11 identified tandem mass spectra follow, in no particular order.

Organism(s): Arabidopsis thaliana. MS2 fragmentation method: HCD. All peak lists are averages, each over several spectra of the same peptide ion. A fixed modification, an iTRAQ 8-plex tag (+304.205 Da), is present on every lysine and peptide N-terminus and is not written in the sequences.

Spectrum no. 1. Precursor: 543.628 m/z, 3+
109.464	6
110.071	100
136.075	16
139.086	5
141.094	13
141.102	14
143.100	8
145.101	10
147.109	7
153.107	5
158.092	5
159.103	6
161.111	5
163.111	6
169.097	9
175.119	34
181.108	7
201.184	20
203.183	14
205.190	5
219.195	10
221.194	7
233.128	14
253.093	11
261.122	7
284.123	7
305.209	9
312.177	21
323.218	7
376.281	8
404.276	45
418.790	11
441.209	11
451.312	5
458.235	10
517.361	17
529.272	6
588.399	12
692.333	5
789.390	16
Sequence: VIAHDPYAPADR (prob. 0.99)
Fragment matches: {"110.071": "imm H", "404.276": "b1", "175.119": "y1", "517.361": "b2", "136.075": "imm Y", "789.390": "y7", "141.102": "AP-CO internal", "233.128": "PY-CO internal", "588.399": "b3", "253.093": "HD internal", "441.209": "y4-NH3", "458.235": "y4", "305.209": "whole tag", "169.097": "AP internal", "376.281": "a1", "261.122": "PY internal", "284.123": "PAD internal", "529.272": "y5", "158.092": "y1-NH3", "692.333": "y6"}

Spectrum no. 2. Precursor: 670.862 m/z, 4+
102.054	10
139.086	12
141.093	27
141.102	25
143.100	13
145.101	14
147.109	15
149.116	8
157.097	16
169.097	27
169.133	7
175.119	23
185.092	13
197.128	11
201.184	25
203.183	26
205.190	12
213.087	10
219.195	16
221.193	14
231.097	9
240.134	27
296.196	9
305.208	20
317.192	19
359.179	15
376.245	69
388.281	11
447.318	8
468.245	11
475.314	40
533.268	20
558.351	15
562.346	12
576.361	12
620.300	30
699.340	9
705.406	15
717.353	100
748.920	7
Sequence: AVTETEEKPAALDPSSEAAR (prob. 0.99)
Fragment matches: {"717.353": "y7", "376.245": "b1", "475.314": "b2", "620.300": "y6", "240.134": "PAA internal", "169.097": "PA internal", "141.102": "PA-CO internal", "175.119": "y1", "305.208": "whole tag", "533.268": "y5", "317.192": "y3", "157.097": "PS-CO internal", "705.406": "b4", "558.351": "b3-H2O", "359.179": "y7^2", "185.092": "PS internal", "576.361": "b3", "562.346": "EK internal", "468.245": "PAALD internal", "102.054": "imm E", "213.087": "DP internal", "231.097": "TE internal", "699.340": "y7-H2O", "447.318": "a2", "748.920": "b8^2"}

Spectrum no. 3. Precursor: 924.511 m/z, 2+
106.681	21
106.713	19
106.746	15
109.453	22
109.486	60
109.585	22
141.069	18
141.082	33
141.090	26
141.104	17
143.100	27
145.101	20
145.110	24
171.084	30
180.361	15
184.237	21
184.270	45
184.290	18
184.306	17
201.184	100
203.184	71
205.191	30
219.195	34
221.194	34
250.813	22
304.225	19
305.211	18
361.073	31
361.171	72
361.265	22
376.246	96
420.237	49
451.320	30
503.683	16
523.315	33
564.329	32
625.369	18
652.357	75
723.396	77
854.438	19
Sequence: AFEAMQQLSSK (prob. 0.99)
Fragment matches: {"376.246": "b1", "723.396": "b4", "652.357": "b3", "523.315": "b2", "451.320": "y1", "854.438": "b5", "305.211": "whole tag", "625.369": "y3"}

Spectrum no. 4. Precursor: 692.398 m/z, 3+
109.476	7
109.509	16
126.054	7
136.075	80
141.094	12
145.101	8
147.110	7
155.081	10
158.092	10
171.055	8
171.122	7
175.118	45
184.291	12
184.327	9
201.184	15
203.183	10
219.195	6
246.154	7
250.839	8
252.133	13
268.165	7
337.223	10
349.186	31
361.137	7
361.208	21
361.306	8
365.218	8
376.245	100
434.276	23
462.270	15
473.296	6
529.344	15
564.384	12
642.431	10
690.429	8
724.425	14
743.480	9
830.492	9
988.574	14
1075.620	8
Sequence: APPPGLYSGTSTLALVAR (prob. 0.99)
Fragment matches: {"376.245": "b1", "136.075": "imm Y", "175.118": "y1", "349.186": "PPPG internal", "462.270": "PPPGL internal", "529.344": "y5", "988.574": "y10", "724.425": "b5", "252.133": "PPG internal", "642.431": "y6", "155.081": "PG internal", "158.092": "y1-NH3", "743.480": "y7", "830.492": "y8", "1075.620": "y11", "365.218": "PPGL internal", "246.154": "y2", "268.165": "PGL internal", "473.296": "b2"}

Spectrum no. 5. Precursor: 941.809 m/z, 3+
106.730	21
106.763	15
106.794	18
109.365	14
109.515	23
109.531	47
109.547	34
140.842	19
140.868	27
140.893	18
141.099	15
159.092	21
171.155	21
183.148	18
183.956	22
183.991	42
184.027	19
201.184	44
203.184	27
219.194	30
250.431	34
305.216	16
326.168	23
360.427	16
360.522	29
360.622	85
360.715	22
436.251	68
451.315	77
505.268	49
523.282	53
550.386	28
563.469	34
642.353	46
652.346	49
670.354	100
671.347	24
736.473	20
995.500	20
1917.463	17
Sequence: MSFPLDGNNSTDFIEDWVK (prob. 0.90)
Fragment matches: {"670.354": "b3", "451.315": "y1", "436.251": "b1", "523.282": "b2", "652.346": "b3-H2O", "505.268": "b2-H2O", "642.353": "a3", "550.386": "y2", "671.347": "b3 iso1", "326.168": "PLD internal", "159.092": "imm W", "995.500": "b6", "736.473": "y3", "305.216": "whole tag"}

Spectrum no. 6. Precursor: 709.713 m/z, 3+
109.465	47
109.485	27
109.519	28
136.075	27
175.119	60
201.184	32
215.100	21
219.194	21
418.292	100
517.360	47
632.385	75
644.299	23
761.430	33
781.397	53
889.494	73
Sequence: LVDEQIMNVGFISMAR (prob. 0.90)
Fragment matches: {"418.292": "b1", "632.385": "b3", "889.494": "b5", "175.119": "y1", "781.397": "y7", "517.360": "b2", "761.430": "b4", "215.100": "VD internal"}

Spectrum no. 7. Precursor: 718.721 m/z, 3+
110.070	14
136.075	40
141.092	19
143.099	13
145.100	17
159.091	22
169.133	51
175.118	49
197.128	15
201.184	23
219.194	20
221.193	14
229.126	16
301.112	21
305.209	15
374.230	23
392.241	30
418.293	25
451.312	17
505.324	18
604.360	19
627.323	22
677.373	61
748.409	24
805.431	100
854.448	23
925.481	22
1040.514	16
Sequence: SIGDAGPVIDAGGIFAYAR (prob. 0.99)
Fragment matches: {"805.431": "b6", "677.373": "b4", "169.133": "PV-CO internal", "175.118": "y1", "136.075": "imm Y", "392.241": "b1", "748.409": "b5", "854.448": "y8", "627.323": "y5", "925.481": "y9", "301.112": "GDAG internal", "505.324": "b2", "229.126": "y2-NH3", "1040.514": "y10", "197.128": "PV internal", "305.209": "whole tag"}

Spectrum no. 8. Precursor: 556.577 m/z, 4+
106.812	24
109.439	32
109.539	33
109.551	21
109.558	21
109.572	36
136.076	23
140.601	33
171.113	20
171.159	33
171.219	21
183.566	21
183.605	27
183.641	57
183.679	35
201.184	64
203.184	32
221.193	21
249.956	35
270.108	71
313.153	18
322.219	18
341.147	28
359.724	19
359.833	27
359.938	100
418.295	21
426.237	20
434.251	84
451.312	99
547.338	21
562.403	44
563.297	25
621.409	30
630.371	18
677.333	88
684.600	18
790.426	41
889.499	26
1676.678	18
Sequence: EENLVFLPGDALGLK (prob. 0.99)
Fragment matches: {"451.312": "y1", "677.333": "b3", "434.251": "b1", "270.108": "PGD internal", "790.426": "b4", "621.409": "y3", "341.147": "PGDA internal", "889.499": "b5", "563.297": "b2"}

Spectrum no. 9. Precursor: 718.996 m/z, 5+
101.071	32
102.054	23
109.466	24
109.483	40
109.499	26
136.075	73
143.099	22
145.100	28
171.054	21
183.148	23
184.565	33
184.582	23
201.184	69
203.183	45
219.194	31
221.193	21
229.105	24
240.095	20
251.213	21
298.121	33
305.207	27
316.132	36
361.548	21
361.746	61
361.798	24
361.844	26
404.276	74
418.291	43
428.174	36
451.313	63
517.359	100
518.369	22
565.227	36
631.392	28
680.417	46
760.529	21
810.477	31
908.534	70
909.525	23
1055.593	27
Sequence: VLYEVFPMSFLMEQAGGQAFTGKK (prob. 0.90)
Fragment matches: {"517.359": "b2", "404.276": "b1", "136.075": "imm Y", "908.534": "b5", "451.313": "y1", "680.417": "b3", "316.132": "PMS internal", "298.121": "PMS-H2O internal", "101.071": "imm Q", "305.207": "whole tag", "1055.593": "b6", "102.054": "imm E", "909.525": "b5 iso1", "518.369": "b2 iso1"}

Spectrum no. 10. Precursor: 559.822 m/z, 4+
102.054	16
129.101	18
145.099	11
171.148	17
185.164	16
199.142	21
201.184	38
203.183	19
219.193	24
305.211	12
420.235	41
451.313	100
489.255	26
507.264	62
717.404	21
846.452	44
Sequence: DSPLEVVVLNDSGGVK (prob. 0.85); or something else (prob. 0.15)
Fragment matches: {"451.313": "y1", "507.264": "b2", "846.452": "b5", "420.235": "b1", "489.255": "b2-H2O", "717.404": "b4", "199.142": "VV internal", "171.148": "VV-CO internal", "102.054": "imm E", "305.211": "whole tag"}

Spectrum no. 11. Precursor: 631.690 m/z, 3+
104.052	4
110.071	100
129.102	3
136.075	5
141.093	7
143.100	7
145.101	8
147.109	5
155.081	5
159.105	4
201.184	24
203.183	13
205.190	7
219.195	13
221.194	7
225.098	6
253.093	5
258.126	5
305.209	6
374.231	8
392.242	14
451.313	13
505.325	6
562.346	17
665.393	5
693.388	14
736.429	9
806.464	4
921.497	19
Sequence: SIGMIDHVPGMK (prob. 0.99)
Fragment matches: {"110.071": "imm H", "921.497": "b6", "562.346": "b3", "693.388": "b4", "392.242": "b1", "451.313": "y1", "736.429": "y4", "505.325": "b2", "225.098": "DH-CO internal", "305.209": "whole tag", "665.393": "a4", "155.081": "PG internal", "253.093": "DH internal", "104.052": "imm M", "806.464": "b5"}